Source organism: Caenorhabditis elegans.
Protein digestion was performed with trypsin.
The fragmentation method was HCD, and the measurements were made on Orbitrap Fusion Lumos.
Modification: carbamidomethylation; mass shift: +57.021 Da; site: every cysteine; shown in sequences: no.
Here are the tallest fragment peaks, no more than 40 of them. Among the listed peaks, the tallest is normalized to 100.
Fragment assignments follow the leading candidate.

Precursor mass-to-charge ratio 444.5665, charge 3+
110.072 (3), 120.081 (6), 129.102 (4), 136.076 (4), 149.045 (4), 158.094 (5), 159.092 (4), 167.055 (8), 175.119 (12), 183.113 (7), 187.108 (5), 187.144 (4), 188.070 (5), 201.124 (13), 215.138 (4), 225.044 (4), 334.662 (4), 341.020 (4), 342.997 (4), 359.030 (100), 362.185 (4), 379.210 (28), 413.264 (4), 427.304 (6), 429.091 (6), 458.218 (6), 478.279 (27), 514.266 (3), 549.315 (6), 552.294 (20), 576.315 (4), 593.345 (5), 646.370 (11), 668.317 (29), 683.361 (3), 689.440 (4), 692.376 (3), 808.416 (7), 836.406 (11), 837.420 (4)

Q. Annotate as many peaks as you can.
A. {"668.317": "b5-H2O", "379.210": "y3", "478.279": "y4", "552.294": "y9^2+", "201.124": "a2", "175.119": "y1", "836.406": "b7-H2O", "646.370": "y6", "549.315": "y5", "120.081": "F immonium", "458.218": "WRD internal", "158.094": "y1-NH3", "159.092": "W immonium", "334.662": "b5-H2O^2+", "362.185": "y3-NH3"}

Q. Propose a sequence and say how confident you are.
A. EVWRDPAVGFR
Chance of being right: 99%